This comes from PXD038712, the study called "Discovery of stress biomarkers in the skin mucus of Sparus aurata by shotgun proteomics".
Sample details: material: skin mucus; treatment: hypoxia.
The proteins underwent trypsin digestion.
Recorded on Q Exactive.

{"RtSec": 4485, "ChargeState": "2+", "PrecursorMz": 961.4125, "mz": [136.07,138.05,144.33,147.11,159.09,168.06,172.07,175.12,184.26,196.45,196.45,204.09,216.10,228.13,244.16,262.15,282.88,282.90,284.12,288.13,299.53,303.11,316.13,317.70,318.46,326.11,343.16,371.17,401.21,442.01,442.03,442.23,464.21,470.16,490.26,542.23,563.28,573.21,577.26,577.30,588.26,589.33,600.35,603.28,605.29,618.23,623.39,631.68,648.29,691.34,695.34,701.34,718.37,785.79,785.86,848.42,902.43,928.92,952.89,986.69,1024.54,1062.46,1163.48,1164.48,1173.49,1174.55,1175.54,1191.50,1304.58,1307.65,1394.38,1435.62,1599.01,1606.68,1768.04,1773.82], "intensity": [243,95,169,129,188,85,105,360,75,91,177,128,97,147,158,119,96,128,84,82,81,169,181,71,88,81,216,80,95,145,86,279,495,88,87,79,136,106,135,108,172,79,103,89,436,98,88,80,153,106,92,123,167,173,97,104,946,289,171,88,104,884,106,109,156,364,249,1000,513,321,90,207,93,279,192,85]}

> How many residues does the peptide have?
Number of residues: 16.

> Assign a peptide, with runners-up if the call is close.
1. WEGNMIEC[Carbamidomethyl]PNQVSSDR, 99%

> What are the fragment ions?
m/z 159.09: imm(W)
m/z 172.07: internal GN
m/z 175.12: y1
m/z 228.13: internal QV
m/z 288.13: a2
m/z 303.11: internal GNM
m/z 316.13: b2
m/z 464.21: y4
m/z 470.16: b4-NH3
m/z 563.28: y5
m/z 618.23: b5
m/z 691.34: y6
m/z 902.43: y8
m/z 952.89: precursor-NH3^2
m/z 1062.46: y9
m/z 1173.49: y10-H2O
m/z 1191.50: y10
m/z 1304.58: y11
m/z 1435.62: y12
m/z 1606.68: y14

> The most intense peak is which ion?
m/z 1191.50 is y10: the last 10 residues (ECPNQVSSDR), charge 1+.

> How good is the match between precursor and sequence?
Compared with the calculated m/z (961.4120), the error amounts to +0.5 ppm.

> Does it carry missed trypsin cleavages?
Missed sites: 0.

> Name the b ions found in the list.
b2 and b5.